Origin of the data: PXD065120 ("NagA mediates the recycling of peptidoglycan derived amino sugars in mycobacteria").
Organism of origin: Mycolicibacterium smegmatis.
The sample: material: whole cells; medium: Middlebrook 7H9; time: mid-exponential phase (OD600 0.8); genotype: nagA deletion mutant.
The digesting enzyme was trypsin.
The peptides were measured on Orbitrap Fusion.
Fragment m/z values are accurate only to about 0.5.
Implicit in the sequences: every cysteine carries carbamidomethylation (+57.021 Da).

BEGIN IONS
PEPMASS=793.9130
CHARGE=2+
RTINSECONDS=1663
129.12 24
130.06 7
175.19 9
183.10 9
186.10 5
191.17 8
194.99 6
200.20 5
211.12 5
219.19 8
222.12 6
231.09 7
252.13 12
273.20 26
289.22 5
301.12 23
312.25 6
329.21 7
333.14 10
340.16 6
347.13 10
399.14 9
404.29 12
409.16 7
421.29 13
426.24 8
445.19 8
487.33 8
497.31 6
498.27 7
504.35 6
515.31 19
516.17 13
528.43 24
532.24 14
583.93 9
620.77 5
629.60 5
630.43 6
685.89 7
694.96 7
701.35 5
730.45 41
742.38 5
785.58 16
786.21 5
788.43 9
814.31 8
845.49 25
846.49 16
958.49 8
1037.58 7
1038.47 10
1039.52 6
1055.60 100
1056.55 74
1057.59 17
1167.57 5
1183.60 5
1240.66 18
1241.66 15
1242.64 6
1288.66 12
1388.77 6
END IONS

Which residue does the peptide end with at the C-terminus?
Arginine [R].

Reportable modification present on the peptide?
Negative.

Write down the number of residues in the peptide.
The peptide has 14 residues.

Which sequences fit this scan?
KAFGQPIGSFQHNR (prob. 0.99)

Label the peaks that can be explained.
ion	m/z
y1	175.19
y2	289.22
y3	426.24
y5	701.35
y6	788.43
y7	845.49
y8	958.49
y9	1055.60
y9(2+)	528.43
y10	1183.60
y11	1240.66
y11(2+)	620.77
b2	200.20
b3	347.13
b4	404.29
b5	532.24
b7	742.38
y3-NH3	409.16
y9-H2O	1037.58
y9-NH3	1038.47
b2-NH3	183.10
b3-H2O	329.21
b5-NH3	515.31
a5	504.35
y7 13C	846.49
y9-NH3 13C	1039.52
y9 13C	1056.55
y11 13C	1241.66

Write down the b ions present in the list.
b2, b3, b4, b5 and b7.

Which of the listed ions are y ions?
y1, y2, y3, y5, y6, y7, y8, y9, y10 and y11.

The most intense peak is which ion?
The ion y9 gives the peak at m/z 1055.60; it corresponds to the last 9 residues (PIGSFQHNR), charge 1+.

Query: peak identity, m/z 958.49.
mz=958.49; ion=y8; description=the last 8 residues (IGSFQHNR), charge 1+